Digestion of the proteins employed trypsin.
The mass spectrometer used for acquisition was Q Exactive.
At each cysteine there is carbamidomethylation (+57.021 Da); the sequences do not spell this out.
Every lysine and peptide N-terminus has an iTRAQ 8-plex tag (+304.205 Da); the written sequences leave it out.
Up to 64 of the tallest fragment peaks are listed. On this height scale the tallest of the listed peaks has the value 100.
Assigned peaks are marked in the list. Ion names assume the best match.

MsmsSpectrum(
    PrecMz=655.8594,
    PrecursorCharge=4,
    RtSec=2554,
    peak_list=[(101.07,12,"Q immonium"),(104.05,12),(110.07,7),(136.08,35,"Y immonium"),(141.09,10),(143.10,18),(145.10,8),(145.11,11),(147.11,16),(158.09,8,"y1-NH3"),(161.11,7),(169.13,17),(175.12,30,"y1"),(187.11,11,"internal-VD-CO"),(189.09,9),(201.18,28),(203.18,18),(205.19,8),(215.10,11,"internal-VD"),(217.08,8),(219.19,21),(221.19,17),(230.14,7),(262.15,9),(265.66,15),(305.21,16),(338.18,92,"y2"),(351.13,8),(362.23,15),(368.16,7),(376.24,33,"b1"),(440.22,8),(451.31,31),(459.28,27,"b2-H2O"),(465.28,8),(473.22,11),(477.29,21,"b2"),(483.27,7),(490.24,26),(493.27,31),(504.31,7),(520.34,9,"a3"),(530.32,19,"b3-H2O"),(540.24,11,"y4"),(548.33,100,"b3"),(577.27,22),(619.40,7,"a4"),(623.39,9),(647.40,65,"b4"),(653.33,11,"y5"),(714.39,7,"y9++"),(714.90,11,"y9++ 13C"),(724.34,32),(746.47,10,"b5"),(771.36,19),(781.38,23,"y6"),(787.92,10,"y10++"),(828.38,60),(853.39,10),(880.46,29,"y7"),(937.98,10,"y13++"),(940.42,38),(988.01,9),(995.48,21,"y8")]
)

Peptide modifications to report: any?
Modifications to report: none.

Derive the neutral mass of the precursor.
Evaluating 4 × (m/z − 1.00728) gives 2619.408 Da.

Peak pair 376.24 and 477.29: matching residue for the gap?
For a gap of 101.05, the match is threonine (T), with residue mass 101.05.

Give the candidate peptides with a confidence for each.
ATAVVDGQFKDVQLSDYR - confident, 99%